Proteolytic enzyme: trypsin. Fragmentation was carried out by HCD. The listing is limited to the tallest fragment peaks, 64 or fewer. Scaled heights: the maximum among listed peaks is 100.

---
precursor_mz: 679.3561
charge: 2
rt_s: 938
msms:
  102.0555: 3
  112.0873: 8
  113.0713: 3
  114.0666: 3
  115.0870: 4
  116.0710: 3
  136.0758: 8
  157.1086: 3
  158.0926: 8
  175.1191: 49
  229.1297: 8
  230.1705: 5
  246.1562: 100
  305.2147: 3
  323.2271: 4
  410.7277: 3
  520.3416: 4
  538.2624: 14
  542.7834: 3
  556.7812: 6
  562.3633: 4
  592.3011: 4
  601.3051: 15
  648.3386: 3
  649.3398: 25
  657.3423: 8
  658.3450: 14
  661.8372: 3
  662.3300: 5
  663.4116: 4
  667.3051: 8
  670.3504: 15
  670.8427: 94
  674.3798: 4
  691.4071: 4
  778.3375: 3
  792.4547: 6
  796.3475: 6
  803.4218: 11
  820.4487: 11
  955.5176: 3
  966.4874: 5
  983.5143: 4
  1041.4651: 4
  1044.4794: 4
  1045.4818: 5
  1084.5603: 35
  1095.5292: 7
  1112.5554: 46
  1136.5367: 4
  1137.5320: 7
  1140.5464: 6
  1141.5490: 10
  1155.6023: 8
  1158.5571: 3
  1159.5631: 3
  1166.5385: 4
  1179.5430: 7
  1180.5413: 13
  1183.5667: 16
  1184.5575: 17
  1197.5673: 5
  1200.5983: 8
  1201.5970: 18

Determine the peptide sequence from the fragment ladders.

Precursor neutral mass is 1356.698 Da (m/z 679.3561, charge state 2+).

For the y series, read from the C-terminus and start from water plus a proton (19.018):
y1 175.1191: +156.1013 = R
y2 246.1562: +71.0371 = A
y4 538.2624: +292.1062 = a mass that would fit E + Y
y5 667.3051: +129.0427 = E
y6 796.3475: +129.0424 = E
Subtracting the last y ion from MH+: 561.36 = a mass that would fit R + T, after taking off the terminal +304.21

b-ion series, N-terminus onward, starting at 1.007 (a proton):
b2 562.3633: +561.3560 = a mass that would fit R + T, after taking off the terminal +304.21
b3 691.4071: +129.0438 = E
b4 820.4487: +129.0416 = E
b5 983.5143: +163.0656 = Y
b6 1112.5554: +129.0411 = E
End of the b ladder to MH+ - H2O: 227.14 = a mass that would fit A + R, or L/I + N, or Q + V

Partial sequence: {561.3560}EEYEAR.

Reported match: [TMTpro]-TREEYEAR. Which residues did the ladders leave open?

The gap of 561.3560 is [TMTpro]-TR, calculated 561.356.
Peptide mass: 1356.696 Da (calculated).

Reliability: near certain
Identified fragments: y1 = 175.1191, y2 = 246.1562, y4 = 538.2624, y5 = 667.3051, y6 = 796.3475, b2 = 562.3633, b3 = 691.4071, b4 = 820.4487, b4^2+ = 410.7277, b5 = 983.5143, b6 = 1112.5554, b6^2+ = 556.7812, b7^2+ = 592.3011, y1-18 = 157.1086, y1-17 = 158.0926, y2-17 = 229.1297, y6-18 = 778.3375, b3-17 = 674.3798, b4-17 = 803.4218, b5-17 = 966.4874, b6-17 = 1095.5292, a3 = 663.4116, a4 = 792.4547, a5 = 955.5176, a6 = 1084.5603, parent-18^2+ = 670.3504, parent-17^2+ = 670.8427, immonium E = 102.0555, immonium R-17 = 112.0873, immonium Y = 136.0758, intact tag = 305.2147